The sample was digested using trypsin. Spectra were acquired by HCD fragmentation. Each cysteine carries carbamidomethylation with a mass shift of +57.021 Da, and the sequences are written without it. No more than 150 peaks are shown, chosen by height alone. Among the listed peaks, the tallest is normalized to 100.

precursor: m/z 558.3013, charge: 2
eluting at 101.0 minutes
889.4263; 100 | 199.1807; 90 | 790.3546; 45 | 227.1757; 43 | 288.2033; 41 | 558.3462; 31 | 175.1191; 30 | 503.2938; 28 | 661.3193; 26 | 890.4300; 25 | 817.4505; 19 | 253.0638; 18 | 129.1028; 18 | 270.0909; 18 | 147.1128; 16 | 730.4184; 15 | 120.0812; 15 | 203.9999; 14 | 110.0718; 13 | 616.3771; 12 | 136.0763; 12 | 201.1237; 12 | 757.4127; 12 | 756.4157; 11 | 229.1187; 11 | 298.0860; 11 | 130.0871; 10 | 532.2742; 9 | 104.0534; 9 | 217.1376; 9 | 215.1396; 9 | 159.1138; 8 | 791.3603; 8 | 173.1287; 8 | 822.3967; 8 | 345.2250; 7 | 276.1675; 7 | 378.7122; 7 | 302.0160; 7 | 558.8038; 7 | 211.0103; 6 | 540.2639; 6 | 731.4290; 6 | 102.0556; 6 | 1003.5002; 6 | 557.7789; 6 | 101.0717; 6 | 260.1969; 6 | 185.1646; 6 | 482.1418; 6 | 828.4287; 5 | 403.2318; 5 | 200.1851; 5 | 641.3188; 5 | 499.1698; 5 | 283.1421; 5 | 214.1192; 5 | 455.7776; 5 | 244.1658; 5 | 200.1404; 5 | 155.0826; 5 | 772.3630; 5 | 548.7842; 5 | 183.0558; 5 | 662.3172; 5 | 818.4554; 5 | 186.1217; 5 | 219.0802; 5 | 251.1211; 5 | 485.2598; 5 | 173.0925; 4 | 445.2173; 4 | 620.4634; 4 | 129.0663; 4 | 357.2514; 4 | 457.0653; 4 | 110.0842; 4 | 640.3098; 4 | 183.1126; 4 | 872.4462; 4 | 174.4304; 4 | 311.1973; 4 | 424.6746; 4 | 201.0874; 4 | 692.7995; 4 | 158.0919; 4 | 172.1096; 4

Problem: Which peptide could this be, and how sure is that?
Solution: LIVEEEDLR
P(correct): 99%

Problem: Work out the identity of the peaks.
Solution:
y1: 175.1191
y2: 288.2033
y3: 403.2318
y4: 532.2742
y5: 661.3193
y6: 790.3546
y7: 889.4263
y7++: 445.2173
b2: 227.1757
y1-NH3: 158.0919
a2: 199.1807
int. VE-CO: 201.1237
int. VE: 229.1187
immonium E: 102.0556
a2 M+1: 200.1851
y5 M+1: 662.3172
y6 M+1: 791.3603
y7 M+1: 890.4300

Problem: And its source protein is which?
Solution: Titin (TTN, Q8WZ42), residues 13654 to 13662.